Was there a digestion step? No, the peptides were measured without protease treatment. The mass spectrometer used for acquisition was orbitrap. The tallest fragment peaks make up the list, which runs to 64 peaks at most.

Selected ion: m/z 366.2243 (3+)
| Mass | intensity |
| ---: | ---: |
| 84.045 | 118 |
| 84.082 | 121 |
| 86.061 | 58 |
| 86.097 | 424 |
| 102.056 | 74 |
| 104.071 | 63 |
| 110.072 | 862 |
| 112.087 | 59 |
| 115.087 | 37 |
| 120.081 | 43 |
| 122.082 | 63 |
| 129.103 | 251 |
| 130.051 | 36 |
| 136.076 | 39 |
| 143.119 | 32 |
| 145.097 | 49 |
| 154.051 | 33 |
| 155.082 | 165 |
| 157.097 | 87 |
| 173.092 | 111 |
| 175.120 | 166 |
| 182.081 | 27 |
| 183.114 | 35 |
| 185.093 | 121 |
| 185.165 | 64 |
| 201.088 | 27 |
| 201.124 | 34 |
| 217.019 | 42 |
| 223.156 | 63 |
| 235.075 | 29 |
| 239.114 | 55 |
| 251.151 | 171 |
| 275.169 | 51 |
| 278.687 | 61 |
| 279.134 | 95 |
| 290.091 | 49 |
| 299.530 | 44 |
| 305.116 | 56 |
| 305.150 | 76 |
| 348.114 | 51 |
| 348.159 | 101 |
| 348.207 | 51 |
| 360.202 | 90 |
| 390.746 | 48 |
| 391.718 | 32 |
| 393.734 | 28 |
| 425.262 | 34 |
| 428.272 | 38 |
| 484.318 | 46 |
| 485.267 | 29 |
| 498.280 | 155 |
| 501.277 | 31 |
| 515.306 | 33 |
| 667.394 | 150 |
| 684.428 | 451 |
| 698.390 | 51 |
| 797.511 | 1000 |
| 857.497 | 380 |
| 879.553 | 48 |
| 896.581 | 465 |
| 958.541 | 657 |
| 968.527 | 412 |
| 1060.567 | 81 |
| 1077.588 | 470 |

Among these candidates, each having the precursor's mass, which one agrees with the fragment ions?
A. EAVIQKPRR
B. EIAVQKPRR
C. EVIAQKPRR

Best fit: A

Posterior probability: 0.99
Interpreted peaks: y(6) = 797.511 | y(7) = 896.581 | y(5) = 684.428 | imm(L/I) = 86.097 | y(1) = 175.120 | y(5)-NH3 = 667.394 | imm(K-NH3) = 84.082 | imm(E-H2O) = 84.045 | a(2) = 173.092 | a(1) = 102.056 | y(4)(2+) = 278.687 | imm(R-NH3) = 112.087 | y(6)-NH3(2+) = 390.746 | y(7)-NH3 = 879.553 | y(8)(2+) = 484.318 | y(7)(3+) = 299.530 | y(3) = 428.272 | b(2) = 201.088